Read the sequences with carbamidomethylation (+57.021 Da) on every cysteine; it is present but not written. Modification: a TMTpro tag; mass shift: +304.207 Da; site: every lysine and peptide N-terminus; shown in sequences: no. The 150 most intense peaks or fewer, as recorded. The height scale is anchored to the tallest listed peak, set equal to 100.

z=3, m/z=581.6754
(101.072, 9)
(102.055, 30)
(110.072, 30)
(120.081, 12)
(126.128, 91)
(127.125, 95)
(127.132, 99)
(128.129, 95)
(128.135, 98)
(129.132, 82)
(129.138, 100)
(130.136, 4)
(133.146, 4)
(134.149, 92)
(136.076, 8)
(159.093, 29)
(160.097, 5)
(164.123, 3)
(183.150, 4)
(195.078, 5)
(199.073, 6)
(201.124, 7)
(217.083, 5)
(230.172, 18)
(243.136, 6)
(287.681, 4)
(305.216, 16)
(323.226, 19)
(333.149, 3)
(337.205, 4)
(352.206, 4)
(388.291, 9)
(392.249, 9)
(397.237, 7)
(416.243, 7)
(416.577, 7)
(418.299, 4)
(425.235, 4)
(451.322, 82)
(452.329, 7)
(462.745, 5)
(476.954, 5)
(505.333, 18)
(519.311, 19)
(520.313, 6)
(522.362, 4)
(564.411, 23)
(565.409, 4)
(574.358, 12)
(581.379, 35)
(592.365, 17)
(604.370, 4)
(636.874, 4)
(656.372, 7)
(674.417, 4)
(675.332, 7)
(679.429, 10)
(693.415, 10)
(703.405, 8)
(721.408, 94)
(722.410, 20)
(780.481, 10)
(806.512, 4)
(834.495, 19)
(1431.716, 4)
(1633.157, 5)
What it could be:
* SLSELETDIK (confidence 0.99)
Elemental formula: C64[13C]14H133N13[15N]4O26
Intensity explained: 79%
Cleavages seen: 9 of 9
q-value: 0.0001
Neutral mass: 1742.004 Da
Annotated peaks: 102.055 is E immonium | 126.128 is tag reporter | 127.125 is tag reporter | 127.132 is tag reporter | 128.129 is tag reporter | 128.135 is tag reporter | 129.132 is tag reporter | 129.138 is tag reporter | 130.136 is tag reporter | 133.146 is tag reporter | 134.149 is tag reporter | 199.073 is int SE-H2O | 201.124 is int LS | 217.083 is int SE | 243.136 is int EL | 305.216 is tag ion | 392.249 is b1 | 451.322 is y1 | 452.329 is y1 iso1 | 505.333 is b2 | 564.411 is y2 | 565.409 is y2 iso1 | 574.358 is b3-H2O | 592.365 is b3 | 679.429 is y3 | 693.415 is a4 | 703.405 is b4-H2O | 721.408 is b4 | 722.410 is b4 iso1 | 780.481 is y4 | 834.495 is b5

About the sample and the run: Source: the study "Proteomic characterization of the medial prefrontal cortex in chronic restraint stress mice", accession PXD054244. Species: Mus musculus. Recorded for this sample: material: medial prefrontal cortex. Peptides were generated by digestion with trypsin. Instrument | Orbitrap Fusion Lumos.